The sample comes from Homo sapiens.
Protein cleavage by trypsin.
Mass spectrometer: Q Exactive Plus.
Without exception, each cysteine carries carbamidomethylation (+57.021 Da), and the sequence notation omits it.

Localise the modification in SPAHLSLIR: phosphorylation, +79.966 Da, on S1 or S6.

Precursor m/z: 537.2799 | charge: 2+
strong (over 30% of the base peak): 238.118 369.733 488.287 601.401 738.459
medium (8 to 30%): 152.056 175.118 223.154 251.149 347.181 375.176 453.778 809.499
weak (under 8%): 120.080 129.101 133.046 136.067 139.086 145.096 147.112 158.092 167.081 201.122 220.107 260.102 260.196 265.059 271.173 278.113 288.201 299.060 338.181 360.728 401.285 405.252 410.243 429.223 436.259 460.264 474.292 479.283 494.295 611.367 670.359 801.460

Site = S1; peptide = S(ph)PAHLSLIR. Looking at y6++ at 369.733, y5 at 601.401 and y6 at 738.459, the match is with S1, not with S6.

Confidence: 99%
Identified fragments:
175.118	y1
288.201	y2
401.285	y3
601.401	y5
738.459	y6
369.733	y6++
809.499	y7
405.252	y7++
453.778	y8++
265.059	b2
158.092	y1-NH3
271.173	y2-NH3
360.728	y6-H2O++
167.081	b2-H3PO4
238.118	b3-H3PO4
375.176	b4-H3PO4
801.460	b8-H3PO4
488.287	precursor-H3PO4++
201.122	internal-LS
223.154	internal-HL-CO
251.149	internal-HL
338.181	internal-HLS